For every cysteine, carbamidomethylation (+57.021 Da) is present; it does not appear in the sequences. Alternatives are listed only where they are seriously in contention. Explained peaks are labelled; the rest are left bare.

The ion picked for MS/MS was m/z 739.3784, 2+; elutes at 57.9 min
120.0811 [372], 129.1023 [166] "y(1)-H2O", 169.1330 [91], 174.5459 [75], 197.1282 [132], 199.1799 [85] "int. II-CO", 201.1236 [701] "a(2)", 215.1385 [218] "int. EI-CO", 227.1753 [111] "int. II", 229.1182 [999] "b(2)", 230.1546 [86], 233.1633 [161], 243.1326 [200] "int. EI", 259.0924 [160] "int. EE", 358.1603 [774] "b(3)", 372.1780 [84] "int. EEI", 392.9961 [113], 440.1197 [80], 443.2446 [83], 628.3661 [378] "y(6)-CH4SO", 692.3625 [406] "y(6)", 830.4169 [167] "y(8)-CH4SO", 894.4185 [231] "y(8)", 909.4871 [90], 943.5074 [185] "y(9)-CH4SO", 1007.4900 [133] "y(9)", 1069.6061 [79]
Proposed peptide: VEEIISDPTM[+15.9949]SLK [probable]
Modified residues: oxidation on M10
Chemical formula: C63H108N14O24S
Precursor error: +2.8 ppm
Intensity explained: 79%
Bonds covered: 5 of 12
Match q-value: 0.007
Taxon: Aspergillus fumigatus
Residues whose order the peaks leave open: V1-E2, S6-D7, P8-K13

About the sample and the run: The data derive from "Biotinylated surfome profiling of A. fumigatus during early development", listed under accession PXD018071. The sample originates from Aspergillus fumigatus CEA10. Sample conditions: strain: CEA10; extract: SDS buffer extract. Cleavage enzyme: trypsin. Which instrument? Q Exactive HF.